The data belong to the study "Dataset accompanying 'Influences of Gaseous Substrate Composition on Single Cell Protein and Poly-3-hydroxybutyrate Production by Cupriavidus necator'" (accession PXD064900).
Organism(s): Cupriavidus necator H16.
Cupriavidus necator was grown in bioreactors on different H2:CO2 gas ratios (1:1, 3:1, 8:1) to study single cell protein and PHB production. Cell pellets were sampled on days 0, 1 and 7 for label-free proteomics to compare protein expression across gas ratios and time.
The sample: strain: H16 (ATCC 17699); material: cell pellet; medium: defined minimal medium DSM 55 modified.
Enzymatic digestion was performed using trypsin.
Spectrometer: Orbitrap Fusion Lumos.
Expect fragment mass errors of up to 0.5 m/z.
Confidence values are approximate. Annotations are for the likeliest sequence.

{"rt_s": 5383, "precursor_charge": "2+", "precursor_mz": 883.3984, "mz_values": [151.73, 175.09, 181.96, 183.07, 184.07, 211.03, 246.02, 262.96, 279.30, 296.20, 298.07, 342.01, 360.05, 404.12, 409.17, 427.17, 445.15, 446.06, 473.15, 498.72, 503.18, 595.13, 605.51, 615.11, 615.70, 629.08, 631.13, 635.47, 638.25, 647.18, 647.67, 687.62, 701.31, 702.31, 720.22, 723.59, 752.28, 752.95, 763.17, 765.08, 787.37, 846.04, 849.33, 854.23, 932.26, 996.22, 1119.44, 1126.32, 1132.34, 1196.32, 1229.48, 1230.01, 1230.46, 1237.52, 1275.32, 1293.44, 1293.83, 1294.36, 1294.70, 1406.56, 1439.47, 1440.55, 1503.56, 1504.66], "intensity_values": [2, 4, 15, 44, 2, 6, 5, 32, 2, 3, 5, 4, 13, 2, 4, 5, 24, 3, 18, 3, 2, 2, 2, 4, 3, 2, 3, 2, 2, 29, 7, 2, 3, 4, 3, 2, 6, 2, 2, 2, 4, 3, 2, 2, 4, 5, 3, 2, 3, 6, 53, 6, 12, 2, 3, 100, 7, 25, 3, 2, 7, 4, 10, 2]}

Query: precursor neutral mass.
Mass (neutral) 1764.782 Da, computed as (m/z − 1.00728) × 2.

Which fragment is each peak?
175.09 y1 +R | 503.18 y4 +QAE | 631.13 y5 +Q | 702.31 y6 +A | 849.33 y7 +F | 996.22 y8 +M[+15.9949] | 498.72 y8²⁺ | 1196.32 y10 +AE | 1293.44 y11 +P | 647.18 y11²⁺ | 1503.56 y13 +PI | 262.96 b2 +DM[+15.9949] | 360.05 b3 +P | 473.15 b4 +I | 342.01 b3-H2O | 445.15 a4 | 1504.66 y13 M+1

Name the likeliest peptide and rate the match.
DM[+15.9949]PIPAEM[+15.9949]FAQQAER (confidence 99%)